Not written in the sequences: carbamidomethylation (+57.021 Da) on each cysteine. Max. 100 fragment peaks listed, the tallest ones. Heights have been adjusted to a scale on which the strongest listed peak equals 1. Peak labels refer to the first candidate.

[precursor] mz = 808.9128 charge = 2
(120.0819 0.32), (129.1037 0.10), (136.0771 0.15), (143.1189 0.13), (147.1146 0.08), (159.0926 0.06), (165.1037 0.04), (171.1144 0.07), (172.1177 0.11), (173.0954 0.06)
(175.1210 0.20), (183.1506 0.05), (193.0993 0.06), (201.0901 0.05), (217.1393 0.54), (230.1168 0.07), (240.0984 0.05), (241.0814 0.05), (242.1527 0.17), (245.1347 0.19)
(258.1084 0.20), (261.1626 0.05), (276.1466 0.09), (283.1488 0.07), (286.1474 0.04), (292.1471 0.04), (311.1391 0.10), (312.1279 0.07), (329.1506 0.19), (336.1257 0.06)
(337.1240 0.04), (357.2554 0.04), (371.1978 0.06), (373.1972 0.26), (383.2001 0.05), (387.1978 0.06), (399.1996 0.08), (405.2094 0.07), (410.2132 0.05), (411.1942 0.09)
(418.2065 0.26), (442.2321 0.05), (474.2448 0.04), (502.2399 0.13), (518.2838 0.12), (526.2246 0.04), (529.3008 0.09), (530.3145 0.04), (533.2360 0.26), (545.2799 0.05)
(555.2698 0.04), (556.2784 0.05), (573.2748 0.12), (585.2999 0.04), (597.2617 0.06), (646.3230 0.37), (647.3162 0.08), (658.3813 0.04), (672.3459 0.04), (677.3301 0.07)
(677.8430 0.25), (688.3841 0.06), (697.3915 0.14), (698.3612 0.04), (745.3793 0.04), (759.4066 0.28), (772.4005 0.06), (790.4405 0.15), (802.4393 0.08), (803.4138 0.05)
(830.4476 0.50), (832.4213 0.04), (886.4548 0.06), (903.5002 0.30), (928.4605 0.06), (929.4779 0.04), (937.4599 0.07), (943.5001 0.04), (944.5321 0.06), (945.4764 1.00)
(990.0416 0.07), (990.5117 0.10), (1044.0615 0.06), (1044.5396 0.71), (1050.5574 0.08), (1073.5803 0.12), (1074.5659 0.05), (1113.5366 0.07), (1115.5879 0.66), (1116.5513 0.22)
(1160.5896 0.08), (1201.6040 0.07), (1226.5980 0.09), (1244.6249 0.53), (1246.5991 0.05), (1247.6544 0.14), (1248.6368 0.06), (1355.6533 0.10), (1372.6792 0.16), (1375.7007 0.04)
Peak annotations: no ion series assigned
Leading candidate: unassigned

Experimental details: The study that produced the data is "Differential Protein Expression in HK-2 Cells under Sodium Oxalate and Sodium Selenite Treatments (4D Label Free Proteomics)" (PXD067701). The specimen is from Homo sapiens. Conditions of this sample: strain: HK-2; material: cells. The digest was prepared with trypsin. Fragmentation: HCD; instrument: Q Exactive.